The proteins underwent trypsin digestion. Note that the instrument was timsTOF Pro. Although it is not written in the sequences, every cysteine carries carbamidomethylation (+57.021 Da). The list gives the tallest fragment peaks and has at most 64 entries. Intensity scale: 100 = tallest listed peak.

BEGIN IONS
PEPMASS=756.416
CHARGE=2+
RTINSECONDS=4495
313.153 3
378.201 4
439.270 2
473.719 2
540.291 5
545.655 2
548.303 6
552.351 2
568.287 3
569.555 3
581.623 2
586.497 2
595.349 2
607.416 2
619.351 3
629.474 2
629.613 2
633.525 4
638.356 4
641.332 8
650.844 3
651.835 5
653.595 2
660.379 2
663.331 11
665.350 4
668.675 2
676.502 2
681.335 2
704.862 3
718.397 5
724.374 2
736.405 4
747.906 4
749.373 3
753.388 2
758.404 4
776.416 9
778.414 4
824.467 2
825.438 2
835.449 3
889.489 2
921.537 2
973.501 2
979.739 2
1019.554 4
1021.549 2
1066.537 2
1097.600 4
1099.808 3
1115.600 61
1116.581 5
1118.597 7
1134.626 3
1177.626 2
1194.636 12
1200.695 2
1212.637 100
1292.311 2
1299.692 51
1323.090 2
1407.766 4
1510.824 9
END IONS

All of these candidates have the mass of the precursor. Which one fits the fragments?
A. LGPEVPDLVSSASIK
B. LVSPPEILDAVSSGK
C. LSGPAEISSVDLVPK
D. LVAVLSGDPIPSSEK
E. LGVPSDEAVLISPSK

Best fit: B

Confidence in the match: 0.99
Peak identities: 378.201 = y4, 548.303 = y6, 641.332 = y13-18^2+, 663.331 = y7, 665.350 = internal-PPEILD, 747.906 = p-17^2+, 758.404 = y8-18, 776.416 = y8, 889.489 = y9, 1097.600 = y11-18, 1115.600 = y11, 1134.626 = b11, 1194.636 = y12-18, 1212.637 = y12, 1299.692 = y13